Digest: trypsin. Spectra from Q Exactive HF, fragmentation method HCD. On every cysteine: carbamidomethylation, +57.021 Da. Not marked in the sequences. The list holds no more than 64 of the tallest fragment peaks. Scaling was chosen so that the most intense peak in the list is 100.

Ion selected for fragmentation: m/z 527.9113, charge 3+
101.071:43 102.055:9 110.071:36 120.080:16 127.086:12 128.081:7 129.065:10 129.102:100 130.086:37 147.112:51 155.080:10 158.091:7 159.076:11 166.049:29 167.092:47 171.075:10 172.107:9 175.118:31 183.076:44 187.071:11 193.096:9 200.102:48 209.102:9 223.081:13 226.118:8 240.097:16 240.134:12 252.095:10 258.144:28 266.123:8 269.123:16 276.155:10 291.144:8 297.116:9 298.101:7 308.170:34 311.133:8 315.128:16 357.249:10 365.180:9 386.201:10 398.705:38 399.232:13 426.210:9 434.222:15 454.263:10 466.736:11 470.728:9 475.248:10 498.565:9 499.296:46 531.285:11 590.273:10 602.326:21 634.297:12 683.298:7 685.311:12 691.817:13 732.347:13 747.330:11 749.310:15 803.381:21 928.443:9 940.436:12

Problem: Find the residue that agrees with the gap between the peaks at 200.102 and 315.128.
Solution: The residue matching the gap of 115.026 is aspartate (D), residue mass 115.027.

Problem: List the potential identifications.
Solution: AQDAQQHAEQAQEK, probability 0.99

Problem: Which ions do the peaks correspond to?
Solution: Imm-Q (101.071), Imm-E (102.055), Imm-H (110.071), y1-H2O (129.102), y1-NH3 (130.086), y1 (147.112), a2 (172.107), b2-NH3 (183.076), b2 (200.102), y2-H2O (258.144), y2 (276.155), b3-H2O (297.116), b3-NH3 (298.101), b3 (315.128), y3-H2O (386.201), y8++ (470.728), y4 (475.248), y10-NH3++ (590.273), y11++ (634.297), y12-NH3++ (683.298), y12++ (691.817), y6 (732.347), y13-NH3++ (747.330), y7 (803.381), y8 (940.436)

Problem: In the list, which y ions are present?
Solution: y1, y2, y4, y6, y7, y8, y11 and y12.

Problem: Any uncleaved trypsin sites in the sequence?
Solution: Zero.